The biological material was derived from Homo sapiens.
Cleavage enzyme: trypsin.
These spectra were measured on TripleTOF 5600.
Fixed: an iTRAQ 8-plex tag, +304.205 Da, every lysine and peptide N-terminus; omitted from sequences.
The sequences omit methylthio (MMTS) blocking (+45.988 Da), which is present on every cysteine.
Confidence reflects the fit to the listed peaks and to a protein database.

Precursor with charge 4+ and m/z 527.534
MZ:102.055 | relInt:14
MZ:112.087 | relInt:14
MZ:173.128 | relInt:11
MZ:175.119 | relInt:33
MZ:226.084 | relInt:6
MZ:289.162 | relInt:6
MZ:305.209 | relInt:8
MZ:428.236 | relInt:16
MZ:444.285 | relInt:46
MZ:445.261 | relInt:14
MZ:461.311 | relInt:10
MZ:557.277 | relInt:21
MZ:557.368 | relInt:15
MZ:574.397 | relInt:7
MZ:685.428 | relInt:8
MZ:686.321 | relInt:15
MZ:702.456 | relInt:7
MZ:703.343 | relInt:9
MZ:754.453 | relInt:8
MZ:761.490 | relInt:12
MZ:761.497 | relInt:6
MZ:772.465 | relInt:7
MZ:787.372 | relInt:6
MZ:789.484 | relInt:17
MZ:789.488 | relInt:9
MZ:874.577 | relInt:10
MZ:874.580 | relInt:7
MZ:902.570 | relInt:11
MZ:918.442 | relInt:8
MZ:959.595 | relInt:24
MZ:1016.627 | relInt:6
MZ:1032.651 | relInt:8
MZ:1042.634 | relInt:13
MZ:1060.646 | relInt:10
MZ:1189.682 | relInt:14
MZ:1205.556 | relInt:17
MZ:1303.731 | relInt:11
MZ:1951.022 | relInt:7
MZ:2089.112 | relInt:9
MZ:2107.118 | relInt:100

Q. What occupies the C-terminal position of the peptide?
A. Residue: arginine (R).

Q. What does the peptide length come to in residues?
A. Number of residues: 15.

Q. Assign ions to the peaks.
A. [(102.055, "imm E"), (112.087, "imm R-NH3"), (175.119, "y1"), (428.236, "y3-NH3"), (445.261, "y3"), (461.311, "b1"), (557.277, "y4-NH3"), (557.368, "b2-NH3"), (574.397, "b2"), (685.428, "b3-NH3"), (686.321, "y5-NH3"), (702.456, "b3"), (703.343, "y5"), (761.490, "a4"), (772.465, "b4-NH3"), (787.372, "y6-NH3"), (789.488, "b4"), (874.577, "a5"), (902.570, "b5"), (918.442, "y7"), (959.595, "b6"), (1032.651, "a7"), (1042.634, "b7-H2O"), (1060.646, "b7"), (1189.682, "b8"), (1205.556, "y10"), (1303.731, "b9"), (2107.118, "precursor")]

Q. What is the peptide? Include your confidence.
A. RLQSIGTENTEENRR
Confidence: very strong, 99%

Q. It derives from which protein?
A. Fructose-bisphosphate aldolase A (ALDOA, P04075), residues 43 to 57.